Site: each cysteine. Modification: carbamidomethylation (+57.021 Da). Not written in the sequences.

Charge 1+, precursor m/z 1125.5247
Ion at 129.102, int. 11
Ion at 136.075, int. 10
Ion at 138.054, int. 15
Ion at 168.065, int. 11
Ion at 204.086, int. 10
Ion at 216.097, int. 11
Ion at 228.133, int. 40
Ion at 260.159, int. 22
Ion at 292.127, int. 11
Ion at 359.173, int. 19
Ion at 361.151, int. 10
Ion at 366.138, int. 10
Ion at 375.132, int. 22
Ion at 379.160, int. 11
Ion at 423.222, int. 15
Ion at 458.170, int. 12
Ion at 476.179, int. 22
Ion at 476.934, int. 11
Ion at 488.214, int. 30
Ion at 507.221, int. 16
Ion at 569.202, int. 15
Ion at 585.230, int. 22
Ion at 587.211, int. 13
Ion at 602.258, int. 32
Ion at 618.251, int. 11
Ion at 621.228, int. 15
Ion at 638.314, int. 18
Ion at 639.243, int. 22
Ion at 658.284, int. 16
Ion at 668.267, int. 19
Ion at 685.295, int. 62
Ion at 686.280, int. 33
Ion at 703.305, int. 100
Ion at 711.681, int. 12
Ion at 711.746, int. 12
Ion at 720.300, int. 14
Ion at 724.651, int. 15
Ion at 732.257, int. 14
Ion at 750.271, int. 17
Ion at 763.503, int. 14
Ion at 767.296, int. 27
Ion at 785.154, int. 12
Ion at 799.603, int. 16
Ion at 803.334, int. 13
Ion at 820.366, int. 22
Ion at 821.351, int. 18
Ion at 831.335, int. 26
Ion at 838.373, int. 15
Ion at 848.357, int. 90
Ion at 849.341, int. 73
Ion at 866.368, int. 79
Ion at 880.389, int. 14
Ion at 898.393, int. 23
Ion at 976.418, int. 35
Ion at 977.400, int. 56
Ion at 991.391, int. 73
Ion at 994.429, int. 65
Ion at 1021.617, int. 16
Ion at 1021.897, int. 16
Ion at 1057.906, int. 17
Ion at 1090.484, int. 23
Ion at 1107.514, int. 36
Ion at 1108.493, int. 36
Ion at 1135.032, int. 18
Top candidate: VQMENTYQL - 0.99
Mods: none
Molecular formula: C48H76N12O17S
Monoisotopic mass: 1124.5172 Da
Cleavages seen: 7 of 8
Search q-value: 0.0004
Protein match: Dynein light chain Tctex-type 5 (DYNLT5, Q8N7M0)
Position in protein: 62-70
Peak annotations: b6 = 703.305; b7-H2O = 848.357; b7 = 866.368; b7-NH3 = 849.341; b8 = 994.429; b6-H2O = 685.295; b8-NH3 = 977.400; b2 = 228.133; precursor-H2O = 1107.514; precursor-NH3 = 1108.493; b8-H2O = 976.418; b6-NH3 = 686.280; b5 = 602.258; b4 = 488.214; y7 = 898.393; internal-MENT = 476.179; b5-NH3 = 585.230; y2 = 260.159; internal-MEN = 375.132; b3 = 359.173; y5 = 638.314; internal-NTYQ = 507.221; y3 = 423.222; a7 = 838.373; y7-H2O = 880.389; internal-NTY = 379.160; internal-NT = 216.097; internal-YQ = 292.127; Y immonium = 136.075; internal-NTY-H2O = 361.151

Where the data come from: Sample conditions: organism: Homo sapiens infected with Mycobacterium bovis BCG; strain: THP-1; material: macrophage-like cells (PMA-differentiated); treatment: infection with BCG-GFP; extract: HLA class I-bound peptides (W6/32 immunoprecipitation); fraction: pooled odd HPLC fractions. No protease digestion was performed before the peptides were measured. Instrument: Orbitrap Fusion Lumos.